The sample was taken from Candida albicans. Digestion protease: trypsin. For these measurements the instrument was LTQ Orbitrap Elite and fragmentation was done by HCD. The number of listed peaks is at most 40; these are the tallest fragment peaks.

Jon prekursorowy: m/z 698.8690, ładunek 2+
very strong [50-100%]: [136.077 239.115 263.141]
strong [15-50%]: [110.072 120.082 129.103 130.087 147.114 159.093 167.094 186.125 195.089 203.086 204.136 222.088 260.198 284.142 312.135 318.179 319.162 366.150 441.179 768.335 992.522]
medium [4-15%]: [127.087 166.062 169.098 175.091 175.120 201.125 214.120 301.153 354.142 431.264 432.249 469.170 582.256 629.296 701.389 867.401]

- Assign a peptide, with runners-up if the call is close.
  THDDLWVVLNGK
Assignment confidence: very high

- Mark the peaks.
  b2: 239.115
Imm-H: 110.072
y1-H2O: 129.103
y2: 204.136
y1: 147.114
a4: 441.179
y3: 318.179
y2-H2O: 186.125
y1-NH3: 130.087
Imm-W: 159.093
b6: 768.335
b5: 582.256
y4: 431.264
b7: 867.401
y3-NH3: 301.153
b4: 469.170
b3: 354.142

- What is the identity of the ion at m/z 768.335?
  The signal at m/z 768.335 corresponds to b6, namely the first 6 residues (THDDLW), charge 1+.

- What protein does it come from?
  Cyb5p (CYB5, A0A1D8PQP7), residues 19 to 30.

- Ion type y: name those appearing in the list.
  y1, y2, y3 and y4.